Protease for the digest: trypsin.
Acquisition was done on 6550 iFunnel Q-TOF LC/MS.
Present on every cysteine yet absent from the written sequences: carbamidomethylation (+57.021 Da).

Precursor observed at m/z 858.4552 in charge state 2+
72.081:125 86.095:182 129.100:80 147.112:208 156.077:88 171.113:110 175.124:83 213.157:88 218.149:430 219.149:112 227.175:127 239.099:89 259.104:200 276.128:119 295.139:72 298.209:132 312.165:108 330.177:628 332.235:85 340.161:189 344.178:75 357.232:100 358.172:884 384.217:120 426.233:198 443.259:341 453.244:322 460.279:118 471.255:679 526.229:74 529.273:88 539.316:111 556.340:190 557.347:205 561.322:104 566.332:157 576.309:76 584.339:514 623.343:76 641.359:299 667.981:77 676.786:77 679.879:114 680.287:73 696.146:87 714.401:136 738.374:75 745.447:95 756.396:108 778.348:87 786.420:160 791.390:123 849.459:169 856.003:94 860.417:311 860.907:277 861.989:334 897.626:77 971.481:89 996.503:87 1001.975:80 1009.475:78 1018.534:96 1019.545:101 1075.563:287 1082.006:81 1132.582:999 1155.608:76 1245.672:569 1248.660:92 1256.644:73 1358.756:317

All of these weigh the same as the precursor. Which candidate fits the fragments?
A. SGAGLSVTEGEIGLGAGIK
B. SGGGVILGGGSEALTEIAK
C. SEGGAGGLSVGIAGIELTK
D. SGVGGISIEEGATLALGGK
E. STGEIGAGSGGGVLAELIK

Answer: B

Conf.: 0.99
Fragment matches:
1132.582 → y_12
358.172 → b_5
471.255 → b_6
330.177 → a_5
1245.672 → y_13
584.339 → b_7
218.149 → y_2
443.259 → a_6
453.244 → b_6-H2O
1358.756 → y_14
641.359 → b_8
1075.563 → y_11
147.112 → y_1
259.104 → b_4
340.161 → b_5-H2O
86.095 → immonium L/I
849.459 → prec-H2O^2
566.332 → b_7-H2O
227.175 → internal IL
72.081 → immonium V
460.279 → y_4
679.879 → y_14^2
171.113 → internal LG
561.322 → y_5
1019.545 → y_10+i
1018.534 → y_10
745.447 → y_7
971.481 → b_12
213.157 → internal VI
529.273 → y_11-H2O^2
1155.608 → b_14
623.343 → y_13^2
1256.644 → b_15